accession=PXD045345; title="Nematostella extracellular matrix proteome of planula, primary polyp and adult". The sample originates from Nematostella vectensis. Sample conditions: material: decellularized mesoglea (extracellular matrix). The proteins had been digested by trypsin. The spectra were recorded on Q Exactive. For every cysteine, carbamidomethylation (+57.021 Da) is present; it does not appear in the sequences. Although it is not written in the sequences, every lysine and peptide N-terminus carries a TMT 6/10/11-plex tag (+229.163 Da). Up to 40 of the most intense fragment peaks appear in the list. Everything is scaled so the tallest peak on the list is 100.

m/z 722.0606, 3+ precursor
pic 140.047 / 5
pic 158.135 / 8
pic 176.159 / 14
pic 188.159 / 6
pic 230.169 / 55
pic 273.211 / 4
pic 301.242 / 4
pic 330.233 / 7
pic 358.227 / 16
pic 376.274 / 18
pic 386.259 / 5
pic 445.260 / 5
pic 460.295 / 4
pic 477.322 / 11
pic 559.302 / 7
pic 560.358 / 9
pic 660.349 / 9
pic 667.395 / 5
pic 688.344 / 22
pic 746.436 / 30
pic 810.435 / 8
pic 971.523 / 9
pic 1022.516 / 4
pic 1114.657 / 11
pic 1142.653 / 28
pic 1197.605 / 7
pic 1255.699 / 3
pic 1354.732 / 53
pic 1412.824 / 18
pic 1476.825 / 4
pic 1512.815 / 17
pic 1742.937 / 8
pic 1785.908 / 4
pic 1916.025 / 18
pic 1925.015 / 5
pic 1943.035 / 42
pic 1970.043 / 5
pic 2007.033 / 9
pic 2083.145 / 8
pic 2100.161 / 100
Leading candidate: QSNEPKPDWM[Oxidation]TK (99%)
Mods: oxidation on M10; Formula: C87[13C]12H157N20[15N]3O28S; Calculated mass: 2163.1603 Da; Error: -0.1 ppm; Share of listed intensity explained: 55%; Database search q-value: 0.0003; Source protein: Uncharacterized protein (NEMVEDRAFT_v1g233305, A7SK16); Species: Nematostella vectensis; Residues whose order the peaks leave open: P5-K6, P7-D8, W9-M10
Marked peaks: 230.17 = whole tag | 330.23 = a1 | 358.23 = b1 | 376.27 = y1 | 445.26 = b2 | 460.30 = y2-NH3 | 477.32 = y2 | 559.30 = b3 | 560.36 = y3-CH4SO | 660.35 = a4 | 667.40 = internal-PKPD | 688.34 = b4 | 746.44 = y4-CH4SO | 810.44 = y4 | 1022.52 = y6 | 1114.66 = a6 | 1142.65 = b6 | 1354.73 = b8 | 1412.82 = y8-CH4SO | 1476.83 = y8 | 1742.94 = y11-CH4SO